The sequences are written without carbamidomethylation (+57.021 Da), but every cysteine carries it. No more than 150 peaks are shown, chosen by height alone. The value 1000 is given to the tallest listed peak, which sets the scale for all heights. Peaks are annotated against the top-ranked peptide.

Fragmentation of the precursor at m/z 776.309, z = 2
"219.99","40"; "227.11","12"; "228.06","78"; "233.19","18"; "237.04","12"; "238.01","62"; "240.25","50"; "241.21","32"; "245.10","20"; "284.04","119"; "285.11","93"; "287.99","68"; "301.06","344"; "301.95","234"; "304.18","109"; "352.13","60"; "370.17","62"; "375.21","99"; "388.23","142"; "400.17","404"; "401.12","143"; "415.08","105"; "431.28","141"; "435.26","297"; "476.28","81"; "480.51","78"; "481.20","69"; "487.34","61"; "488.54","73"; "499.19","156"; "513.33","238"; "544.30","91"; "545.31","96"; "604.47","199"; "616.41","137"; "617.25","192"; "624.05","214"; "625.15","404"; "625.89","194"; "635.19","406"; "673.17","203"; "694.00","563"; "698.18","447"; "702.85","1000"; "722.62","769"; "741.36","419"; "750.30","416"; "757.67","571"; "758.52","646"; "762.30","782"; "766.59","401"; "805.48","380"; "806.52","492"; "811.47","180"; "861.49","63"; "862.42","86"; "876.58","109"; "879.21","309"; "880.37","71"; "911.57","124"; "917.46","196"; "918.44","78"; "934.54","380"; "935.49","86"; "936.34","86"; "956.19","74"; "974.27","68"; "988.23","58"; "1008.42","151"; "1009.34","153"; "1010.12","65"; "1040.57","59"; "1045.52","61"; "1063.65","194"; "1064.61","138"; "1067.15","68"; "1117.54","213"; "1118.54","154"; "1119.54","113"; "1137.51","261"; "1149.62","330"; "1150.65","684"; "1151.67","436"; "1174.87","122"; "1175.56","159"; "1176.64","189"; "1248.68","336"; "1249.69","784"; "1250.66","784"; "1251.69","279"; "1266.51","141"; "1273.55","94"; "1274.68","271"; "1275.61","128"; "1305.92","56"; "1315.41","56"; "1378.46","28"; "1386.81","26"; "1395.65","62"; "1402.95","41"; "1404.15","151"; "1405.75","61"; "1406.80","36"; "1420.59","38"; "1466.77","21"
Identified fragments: 304.18 y_2 +RE, 435.26 y_3 +M, 635.19 y_5 +GE(me), 750.30 y_6 +D, 879.21 y_7 +E, 1008.42 y_8 +E, 1137.51 y_9 +E, 1266.51 y_10 +E, 1395.65 y_11 +E, 698.18 y_11++, 415.08 b_4, 544.30 b_5 +E, 673.17 b_6 +E, 917.46 b_8 +ED, 974.27 b_9 +G, 1117.54 b_10 +E(me), 1248.68 b_11 +M, 702.85 b_12++ +R, 617.25 y_5-H2O, 861.49 y_7-H2O, 1378.46 y_11-NH3, 956.19 b_9-H2O, 880.37 y_7 13C, 918.44 b_8 13C, 1118.54 b_10 13C
Likeliest peptide: GVEEEEEDGE(me)MRE
Probability correct: 0.90
Modifications: methylation on E10
Formula: C60H94N16O30S
Calculated mass: 1550.6042 Da
Bond coverage: 11 of 12
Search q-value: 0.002
Observed mass: 1550.603 Da

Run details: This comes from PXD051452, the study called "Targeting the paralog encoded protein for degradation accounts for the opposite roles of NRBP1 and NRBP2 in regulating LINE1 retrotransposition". Organism: Homo sapiens. The study asks how the paralogous pseudokinases NRBP1 and NRBP2 regulate LINE1 retrotransposition. Endogenous NRBP1/2 was immunoprecipitated from MCF-7 cells with an antibody recognising both proteins and compared with a normal rabbit IgG control, in three replicates, to define the interactome. Digested with trypsin. Fragment m/z values are accurate only to about 0.5.